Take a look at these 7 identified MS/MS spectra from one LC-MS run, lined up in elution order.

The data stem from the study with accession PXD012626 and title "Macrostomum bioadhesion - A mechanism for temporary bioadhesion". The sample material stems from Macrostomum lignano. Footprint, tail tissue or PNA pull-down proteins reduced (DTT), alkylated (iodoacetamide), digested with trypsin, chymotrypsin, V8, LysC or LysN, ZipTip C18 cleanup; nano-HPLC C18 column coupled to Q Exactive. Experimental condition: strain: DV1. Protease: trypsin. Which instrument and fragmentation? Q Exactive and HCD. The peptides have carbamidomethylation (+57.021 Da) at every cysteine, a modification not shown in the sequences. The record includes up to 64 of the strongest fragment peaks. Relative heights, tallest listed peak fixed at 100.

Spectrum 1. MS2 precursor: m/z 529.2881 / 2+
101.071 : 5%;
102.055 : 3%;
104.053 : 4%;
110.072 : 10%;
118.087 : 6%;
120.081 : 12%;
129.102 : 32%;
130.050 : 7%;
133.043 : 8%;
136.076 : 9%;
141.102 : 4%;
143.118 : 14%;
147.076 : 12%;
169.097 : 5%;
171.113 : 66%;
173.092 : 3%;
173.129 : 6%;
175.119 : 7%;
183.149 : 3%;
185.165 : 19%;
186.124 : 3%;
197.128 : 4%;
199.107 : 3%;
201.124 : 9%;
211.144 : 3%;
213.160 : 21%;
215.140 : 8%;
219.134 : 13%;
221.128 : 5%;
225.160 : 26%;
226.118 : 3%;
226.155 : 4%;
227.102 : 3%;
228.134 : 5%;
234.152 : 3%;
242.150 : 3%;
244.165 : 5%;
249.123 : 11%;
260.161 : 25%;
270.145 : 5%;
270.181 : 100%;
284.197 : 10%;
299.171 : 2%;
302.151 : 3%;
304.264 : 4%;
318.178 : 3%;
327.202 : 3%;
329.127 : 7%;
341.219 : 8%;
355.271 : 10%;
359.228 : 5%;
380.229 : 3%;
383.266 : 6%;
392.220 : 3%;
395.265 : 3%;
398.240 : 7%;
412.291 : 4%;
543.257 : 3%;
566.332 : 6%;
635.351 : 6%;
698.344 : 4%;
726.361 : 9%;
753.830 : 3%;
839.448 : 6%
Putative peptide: KPATPACLTV
ID confidence: 90%
Alternative assignments: n/a
PTMs: only the fixed ones
Observed mass: 1056.562 Da
Interpreted peaks: y1 = 118.087, immonium C(cam) = 133.043, y2-18 = 201.124, y2 = 219.134, b2 = 226.155, b4-18 = 380.229, b4 = 398.240, b6 = 566.332, b7 = 726.361, b8 = 839.448

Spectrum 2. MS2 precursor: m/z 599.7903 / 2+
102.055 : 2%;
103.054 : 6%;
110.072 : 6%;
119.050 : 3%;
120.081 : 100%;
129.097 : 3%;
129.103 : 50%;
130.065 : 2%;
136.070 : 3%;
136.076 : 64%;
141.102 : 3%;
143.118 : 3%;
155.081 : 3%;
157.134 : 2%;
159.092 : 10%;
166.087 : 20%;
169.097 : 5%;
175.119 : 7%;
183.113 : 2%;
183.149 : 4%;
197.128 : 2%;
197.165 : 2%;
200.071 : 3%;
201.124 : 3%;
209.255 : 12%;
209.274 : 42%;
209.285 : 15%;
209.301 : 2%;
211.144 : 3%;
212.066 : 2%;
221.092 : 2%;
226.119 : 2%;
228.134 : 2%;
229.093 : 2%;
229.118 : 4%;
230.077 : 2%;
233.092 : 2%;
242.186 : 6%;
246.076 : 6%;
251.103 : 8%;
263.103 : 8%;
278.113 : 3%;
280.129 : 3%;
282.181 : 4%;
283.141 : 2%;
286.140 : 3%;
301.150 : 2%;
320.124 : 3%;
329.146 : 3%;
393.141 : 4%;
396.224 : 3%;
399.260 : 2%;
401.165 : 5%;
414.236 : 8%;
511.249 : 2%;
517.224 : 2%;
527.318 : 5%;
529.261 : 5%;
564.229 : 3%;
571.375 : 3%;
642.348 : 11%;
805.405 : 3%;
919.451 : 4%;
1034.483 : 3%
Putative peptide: LKGDLDYNNF
ID confidence: 99%
Alternative assignments: n/a
PTMs: none
Observed mass: 1197.566 Da
Interpreted peaks: immonium F = 120.081, immonium Y = 136.076, y1 = 166.087, int DL-28 = 201.124, int NN = 229.093, int DL = 229.118, b2 = 242.186, y2-17 = 263.103, int YN = 278.113, y2 = 280.129, b3-17 = 282.181, int GDL = 286.140, int KGD = 301.150, int DYN = 393.141, b4-18 = 396.224, int GDLD = 401.165, b4 = 414.236, b5 = 527.318, b6 = 642.348, b7 = 805.405, b8 = 919.451

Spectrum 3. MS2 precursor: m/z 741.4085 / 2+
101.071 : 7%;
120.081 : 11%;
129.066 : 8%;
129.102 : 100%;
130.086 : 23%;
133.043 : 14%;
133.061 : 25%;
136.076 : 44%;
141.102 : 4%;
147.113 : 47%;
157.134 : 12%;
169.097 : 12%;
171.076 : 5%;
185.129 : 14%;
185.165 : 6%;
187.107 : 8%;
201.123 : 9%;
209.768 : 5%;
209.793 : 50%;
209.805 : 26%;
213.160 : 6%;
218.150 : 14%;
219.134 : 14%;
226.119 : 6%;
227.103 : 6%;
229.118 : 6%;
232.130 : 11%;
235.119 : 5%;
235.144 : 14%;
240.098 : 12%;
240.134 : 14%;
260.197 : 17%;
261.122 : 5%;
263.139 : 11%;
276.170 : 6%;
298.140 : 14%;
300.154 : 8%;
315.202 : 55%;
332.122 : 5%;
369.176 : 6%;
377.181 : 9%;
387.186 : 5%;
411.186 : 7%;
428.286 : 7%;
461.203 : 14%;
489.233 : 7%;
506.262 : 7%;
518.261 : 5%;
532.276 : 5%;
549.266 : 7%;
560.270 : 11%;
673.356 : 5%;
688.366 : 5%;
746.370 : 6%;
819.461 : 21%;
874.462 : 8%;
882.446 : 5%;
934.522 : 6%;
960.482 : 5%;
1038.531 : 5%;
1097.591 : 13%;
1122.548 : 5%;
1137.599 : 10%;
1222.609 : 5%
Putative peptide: LADSFKPAEYVIK isolated at M+1
ID confidence: 99%
Alternative assignments: n/a
PTMs: none
Observed mass: 1480.802 Da (M+1 peak)
Interpreted peaks: immonium F = 120.081, y1-18 = 129.102, y1-17 = 130.086, immonium Y = 136.076, y1 = 147.113, a2 = 157.134, b2 = 185.129, y2 = 260.197, int PAE = 298.140, b3 = 300.154, b4-18 = 369.176, b4 = 387.186, int PAEY = 461.203, int PAEYV = 560.270, int PAEYVI = 673.356, y7 = 819.461, b10 = 1122.548

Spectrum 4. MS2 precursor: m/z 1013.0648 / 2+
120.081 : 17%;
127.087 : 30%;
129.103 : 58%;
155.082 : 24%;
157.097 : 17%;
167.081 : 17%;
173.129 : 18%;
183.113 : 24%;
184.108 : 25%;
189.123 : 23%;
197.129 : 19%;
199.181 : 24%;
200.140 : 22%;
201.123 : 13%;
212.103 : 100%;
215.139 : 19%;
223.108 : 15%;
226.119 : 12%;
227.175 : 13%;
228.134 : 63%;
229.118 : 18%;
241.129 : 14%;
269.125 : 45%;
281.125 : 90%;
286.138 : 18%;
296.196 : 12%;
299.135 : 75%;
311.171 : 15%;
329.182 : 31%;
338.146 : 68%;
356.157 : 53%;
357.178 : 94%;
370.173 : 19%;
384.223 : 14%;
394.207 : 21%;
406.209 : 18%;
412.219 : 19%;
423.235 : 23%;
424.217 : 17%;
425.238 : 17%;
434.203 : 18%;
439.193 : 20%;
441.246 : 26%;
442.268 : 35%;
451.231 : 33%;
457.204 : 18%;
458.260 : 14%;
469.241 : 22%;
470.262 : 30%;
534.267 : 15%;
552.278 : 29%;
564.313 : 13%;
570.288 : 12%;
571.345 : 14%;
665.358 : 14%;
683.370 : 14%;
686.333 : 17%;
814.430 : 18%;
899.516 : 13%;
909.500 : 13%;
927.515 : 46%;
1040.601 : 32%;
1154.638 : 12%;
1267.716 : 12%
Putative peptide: AGVEITDKLINLTGPNSIIG
ID confidence: 99%
Alternative assignments: n/a
PTMs: none
Observed mass: 2024.115 Da
Interpreted peaks: y2 = 189.123, a3 = 200.140, b3 = 228.134, int GPN = 269.125, int PNS-18 = 281.125, int GVE = 286.138, int PNS = 299.135, a4 = 329.182, int GPNS = 356.157, b4 = 357.178, int TGPN = 370.173, int PNSI = 412.219, a5 = 442.268, int ITDK = 458.260, b5 = 470.262, b7 = 686.333, b8 = 814.430, a9 = 899.516, b9-18 = 909.500, b9 = 927.515, b10 = 1040.601, b11 = 1154.638, b12 = 1267.716

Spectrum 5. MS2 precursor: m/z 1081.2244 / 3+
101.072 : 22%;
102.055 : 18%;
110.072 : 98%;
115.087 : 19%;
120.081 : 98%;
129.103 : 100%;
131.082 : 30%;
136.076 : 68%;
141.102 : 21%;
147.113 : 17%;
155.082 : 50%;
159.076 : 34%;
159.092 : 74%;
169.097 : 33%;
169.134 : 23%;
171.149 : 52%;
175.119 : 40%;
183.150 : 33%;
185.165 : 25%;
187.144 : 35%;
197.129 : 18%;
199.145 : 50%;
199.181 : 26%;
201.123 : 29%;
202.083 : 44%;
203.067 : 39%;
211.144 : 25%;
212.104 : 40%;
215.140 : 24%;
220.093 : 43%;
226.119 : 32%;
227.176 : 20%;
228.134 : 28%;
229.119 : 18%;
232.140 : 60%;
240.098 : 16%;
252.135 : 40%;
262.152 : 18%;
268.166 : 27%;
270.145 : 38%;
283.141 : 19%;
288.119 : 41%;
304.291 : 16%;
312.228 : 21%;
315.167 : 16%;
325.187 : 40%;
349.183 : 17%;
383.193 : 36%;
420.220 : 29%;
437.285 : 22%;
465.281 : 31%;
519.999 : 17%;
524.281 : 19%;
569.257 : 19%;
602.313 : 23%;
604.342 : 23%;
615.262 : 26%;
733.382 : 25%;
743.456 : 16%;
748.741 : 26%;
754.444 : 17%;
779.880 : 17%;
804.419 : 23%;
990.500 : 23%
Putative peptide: VVLFQRPGGLPLSDSDPGLDADWAEALASSR isolated at M+2
ID confidence: 90%
Alternative assignments: n/a
PTMs: none
Observed mass: 3240.651 Da (M+2 peak)
Interpreted peaks: immonium Q = 101.072, immonium E = 102.055, immonium F = 120.081, immonium W = 159.092, a2 = 171.149, y1 = 175.119, b2 = 199.145, int PGG = 212.104, int GGL = 228.134, y2 = 262.152, int GLP = 268.166, b3 = 312.228, int PGGL = 325.187, y3 = 349.183, int DPGL = 383.193, y4 = 420.220, int PGLDAD = 569.257, y6 = 604.342, int PLSDSD = 615.262, y7 = 733.382, b6 = 743.456, y15^2+ = 779.880, y8 = 804.419, y9 = 990.500

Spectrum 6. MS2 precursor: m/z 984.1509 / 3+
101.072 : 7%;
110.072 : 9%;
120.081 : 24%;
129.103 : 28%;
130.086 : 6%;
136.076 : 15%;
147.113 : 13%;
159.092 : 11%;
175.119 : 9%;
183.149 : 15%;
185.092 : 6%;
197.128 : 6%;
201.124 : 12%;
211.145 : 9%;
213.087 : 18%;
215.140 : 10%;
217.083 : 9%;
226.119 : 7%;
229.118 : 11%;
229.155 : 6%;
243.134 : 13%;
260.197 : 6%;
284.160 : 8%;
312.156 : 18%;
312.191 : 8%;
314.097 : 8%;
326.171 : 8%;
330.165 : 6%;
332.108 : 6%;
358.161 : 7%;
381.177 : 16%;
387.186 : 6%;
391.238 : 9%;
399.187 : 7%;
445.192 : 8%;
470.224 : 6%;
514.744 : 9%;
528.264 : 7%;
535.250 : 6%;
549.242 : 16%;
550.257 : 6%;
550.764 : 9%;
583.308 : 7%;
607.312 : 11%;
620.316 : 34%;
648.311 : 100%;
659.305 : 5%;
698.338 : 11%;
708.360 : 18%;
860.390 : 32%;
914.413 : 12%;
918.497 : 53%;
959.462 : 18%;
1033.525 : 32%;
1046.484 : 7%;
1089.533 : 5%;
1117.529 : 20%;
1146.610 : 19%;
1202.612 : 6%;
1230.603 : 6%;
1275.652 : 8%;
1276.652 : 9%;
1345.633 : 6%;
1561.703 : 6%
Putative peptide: RDNYVPDVSALDTDLEIDPITSEMLK isolated at M+1
ID confidence: 99%
Alternative assignments: n/a
PTMs: none
Source protein: Uncharacterized protein (BOX15_Mlig012633g1, A0A267DWG8)
Position in protein: 81-106
Observed mass: 2949.431 Da (M+1 peak)
Interpreted peaks: y1-18 = 129.103, y1-17 = 130.086, immonium Y = 136.076, y1 = 147.113, int PI-28 = 183.149, int PD-28 = 185.092, int VP = 197.128, int LD-28 = 201.124, int PI = 211.145, int PD = 213.087, int IT = 215.140, int DT = 217.083, int LD = 229.118, int LE = 243.134, y2 = 260.197, int VPD = 312.156, int PIT = 312.191, int DTD-18 = 314.097, int IDP = 326.171, int LDT = 330.165, int DTD = 332.108, int DLE = 358.161, int SALD = 387.186, y3 = 391.238, int PDVS = 399.187, int LDTD = 445.192, int PDVSA = 470.224, b9-18^2+ = 514.744, int PITSE = 528.264, b4 = 549.242, b10-18^2+ = 550.257, b10-18^2+ isotope = 550.764, int PDVSAL = 583.308, y5 = 607.312, a5 = 620.316, b5 = 648.311, int PITSEM = 659.305, y6 = 708.360, b7 = 860.390, y8 = 918.497, b8 = 959.462, y9 = 1033.525, b9 = 1046.484, a10 = 1089.533, b10 = 1117.529, y10 = 1146.610, a11 = 1202.612, b11 = 1230.603, y11 = 1275.652, y11 isotope = 1276.652, b12 = 1345.633, b14 = 1561.703

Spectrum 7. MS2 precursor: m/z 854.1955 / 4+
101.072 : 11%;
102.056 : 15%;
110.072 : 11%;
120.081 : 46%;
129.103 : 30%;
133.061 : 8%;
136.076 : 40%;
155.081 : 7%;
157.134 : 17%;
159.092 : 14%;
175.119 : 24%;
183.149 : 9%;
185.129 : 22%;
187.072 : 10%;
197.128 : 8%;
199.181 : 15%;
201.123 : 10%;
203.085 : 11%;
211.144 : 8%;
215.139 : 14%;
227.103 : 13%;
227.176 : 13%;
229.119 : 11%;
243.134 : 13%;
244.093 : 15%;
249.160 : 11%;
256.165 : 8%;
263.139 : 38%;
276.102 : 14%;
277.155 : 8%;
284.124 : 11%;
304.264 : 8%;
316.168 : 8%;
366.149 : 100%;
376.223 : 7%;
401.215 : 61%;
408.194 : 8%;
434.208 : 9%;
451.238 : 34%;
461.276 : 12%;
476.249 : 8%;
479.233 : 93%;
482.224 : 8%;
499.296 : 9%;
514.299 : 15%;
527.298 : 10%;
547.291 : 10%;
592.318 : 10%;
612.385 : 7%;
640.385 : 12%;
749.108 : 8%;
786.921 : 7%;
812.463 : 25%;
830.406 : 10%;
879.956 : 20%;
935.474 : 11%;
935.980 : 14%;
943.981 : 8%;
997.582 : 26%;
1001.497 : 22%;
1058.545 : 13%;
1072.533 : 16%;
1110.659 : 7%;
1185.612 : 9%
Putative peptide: LAAGYAGPELELLIDQGEADEFLGKGQLLPER isolated at M+1
ID confidence: 99%
Alternative assignments: n/a
PTMs: none
Observed mass: 3412.753 Da (M+1 peak)
Interpreted peaks: immonium Q = 101.072, immonium E = 102.056, immonium F = 120.081, immonium Y = 136.076, a2 = 157.134, y1 = 175.119, b2 = 185.129, b3 = 256.165, int GPE = 284.124, y3 = 401.215, b5 = 476.249, y9^2+ = 499.296, y4 = 514.299, b6 = 547.291, y14^2+ = 786.921, y7 = 812.463, b9 = 830.406, y16^2+ = 879.956, y17-17^2+ = 935.474, y17-17^2+ isotope = 935.980, y17^2+ = 943.981, y9 = 997.582, y18^2+ = 1001.497, b11 = 1072.533, y10 = 1110.659, b12 = 1185.612